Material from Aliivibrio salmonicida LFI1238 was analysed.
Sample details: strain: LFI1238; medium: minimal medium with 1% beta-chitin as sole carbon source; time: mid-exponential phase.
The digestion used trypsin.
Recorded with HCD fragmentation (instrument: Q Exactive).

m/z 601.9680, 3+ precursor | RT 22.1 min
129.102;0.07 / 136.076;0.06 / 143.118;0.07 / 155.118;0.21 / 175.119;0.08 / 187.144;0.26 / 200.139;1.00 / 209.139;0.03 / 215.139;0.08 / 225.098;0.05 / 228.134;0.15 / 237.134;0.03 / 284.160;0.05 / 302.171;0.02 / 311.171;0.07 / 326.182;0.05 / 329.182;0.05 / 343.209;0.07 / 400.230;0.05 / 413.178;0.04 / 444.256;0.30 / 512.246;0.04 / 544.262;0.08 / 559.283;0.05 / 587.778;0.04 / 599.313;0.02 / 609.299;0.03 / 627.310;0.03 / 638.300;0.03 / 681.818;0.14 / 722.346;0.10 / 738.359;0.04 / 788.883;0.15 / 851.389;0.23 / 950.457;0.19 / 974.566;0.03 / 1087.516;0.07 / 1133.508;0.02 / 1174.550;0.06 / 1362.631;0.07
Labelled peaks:
- y1, 175.119
- y3, 343.209
- y4, 444.256
- y5, 559.283
- y6, 722.346
- y7, 851.389
- y8, 950.457
- y9, 1087.516
- y9^2+, 544.262
- y10, 1174.550
- y10^2+, 587.778
- y11^2+, 638.300
- y12, 1362.631
- y12^2+, 681.818
- y13^2+, 738.359
- y14^2+, 788.883
- b2, 228.134
- b3, 329.182
- y3-17, 326.182
- b3-18, 311.171
- a2, 200.139
- int. IT-28, 187.144
- int. HV-28, 209.139
- int. IT, 215.139
- int. SH, 225.098
- int. HV, 237.134
- int. TIS-18, 284.160
- int. TIS, 302.171
- int. STSH, 413.178
- Y immonium, 136.076
Peptide: [Carbamidomethyl]-GITISTSHVEYDTPAR
Chance of being right: 0.65
Competing matches: none close